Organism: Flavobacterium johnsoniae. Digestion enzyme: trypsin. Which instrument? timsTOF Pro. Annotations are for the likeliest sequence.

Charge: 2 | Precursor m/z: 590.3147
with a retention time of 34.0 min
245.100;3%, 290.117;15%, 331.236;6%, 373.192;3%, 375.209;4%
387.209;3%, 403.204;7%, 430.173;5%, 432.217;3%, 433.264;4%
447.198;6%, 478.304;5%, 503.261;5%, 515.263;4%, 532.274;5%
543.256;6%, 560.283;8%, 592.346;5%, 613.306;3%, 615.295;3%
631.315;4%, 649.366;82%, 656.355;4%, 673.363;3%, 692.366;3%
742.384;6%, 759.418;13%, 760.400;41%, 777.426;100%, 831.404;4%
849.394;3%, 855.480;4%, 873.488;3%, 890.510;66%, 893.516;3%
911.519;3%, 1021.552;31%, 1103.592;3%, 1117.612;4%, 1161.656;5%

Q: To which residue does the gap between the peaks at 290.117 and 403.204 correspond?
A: A difference of 113.087 is observed; it matches leucine or isoleucine (L/I), residue mass 113.084.

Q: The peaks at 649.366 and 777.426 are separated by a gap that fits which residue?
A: Observed 128.060, residue mass 128.059, matched to glutamine (Q).

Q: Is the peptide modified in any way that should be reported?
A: No modification to report.

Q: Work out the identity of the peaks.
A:
* 331.236 = y3
* 478.304 = y4
* 592.346 = y5
* 649.366 = y6
* 777.426 = y7
* 890.510 = y8
* 1021.552 = y9
* 290.117 = b3
* 403.204 = b4
* 849.394 = b8
* 760.400 = y7-NH3
* 873.488 = y8-NH3
* 375.209 = a4
* 373.192 = int(MIQ)
* 447.198 = int(QGNF)

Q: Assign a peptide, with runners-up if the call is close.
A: SAMIQGNFLAK
Probability: 0.99

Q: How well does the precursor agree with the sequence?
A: From the calculated m/z, 590.3132, an error of +2.6 ppm follows.